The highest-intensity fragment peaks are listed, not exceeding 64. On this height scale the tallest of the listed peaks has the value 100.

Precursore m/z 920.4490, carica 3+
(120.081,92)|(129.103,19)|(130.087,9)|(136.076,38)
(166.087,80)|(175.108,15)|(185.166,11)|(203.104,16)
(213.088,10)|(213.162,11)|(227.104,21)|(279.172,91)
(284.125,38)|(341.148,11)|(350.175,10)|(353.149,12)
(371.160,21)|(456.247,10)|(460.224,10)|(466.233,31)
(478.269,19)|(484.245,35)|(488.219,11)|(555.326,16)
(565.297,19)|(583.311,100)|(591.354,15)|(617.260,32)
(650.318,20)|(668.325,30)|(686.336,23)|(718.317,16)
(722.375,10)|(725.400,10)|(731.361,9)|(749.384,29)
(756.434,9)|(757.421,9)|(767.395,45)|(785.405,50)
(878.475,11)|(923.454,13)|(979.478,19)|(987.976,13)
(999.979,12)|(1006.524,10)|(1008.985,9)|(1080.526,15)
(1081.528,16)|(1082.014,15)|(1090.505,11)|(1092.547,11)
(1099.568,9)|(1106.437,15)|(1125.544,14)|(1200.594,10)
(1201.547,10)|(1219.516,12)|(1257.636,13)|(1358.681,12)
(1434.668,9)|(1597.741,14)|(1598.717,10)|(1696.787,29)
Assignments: PEGSIV internal 583.311 | F immonium 120.081 | y2 279.172 | y1 166.087 | b8 785.405 | b8-H2O 767.395 | Y immonium 136.076 | PEG internal 284.125 | PEGSI internal 484.245 | PDAGFE internal 617.260 | b7-H2O 668.325 | b7 686.336 | PEGS internal 371.160 | PE internal 227.104 | b10-H2O 979.478 | KSYV internal 478.269 | b2 203.104 | a2 175.108 | b12 1125.544 | y18++ 987.976 | y11 1257.636 | y12 1358.681 | IV internal 213.162 | PDAG internal 341.148 | IV-CO internal 185.166 | SYV internal 350.175 | PD internal 213.088 | y10 1200.594 | y6 756.434 | y9 1099.568
Peptide call: TTPEGSIVPDAGFETGTDDLKSYVLF - 0.90
Formula: C124H187N27O44
Precursor error: +1.0 ppm
Share of listed intensity explained: 65%
Backbone bonds with an ion: 11 of 25
Source protein: Dissimilatory adenylylsulfate reductase beta subunit (SAMN02745219_03057, A0A1M6L4Y0)
Location: 106-131
Observed mass: 2758.325 Da
Termini: one end was not made by the enzyme

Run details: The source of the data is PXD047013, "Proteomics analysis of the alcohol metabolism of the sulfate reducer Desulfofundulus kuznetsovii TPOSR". The sample derives from Desulfofundulus sp. TPOSR. Proteolysis: trypsin. Spectra were recorded on Orbitrap Exploris 480 using HCD fragmentation.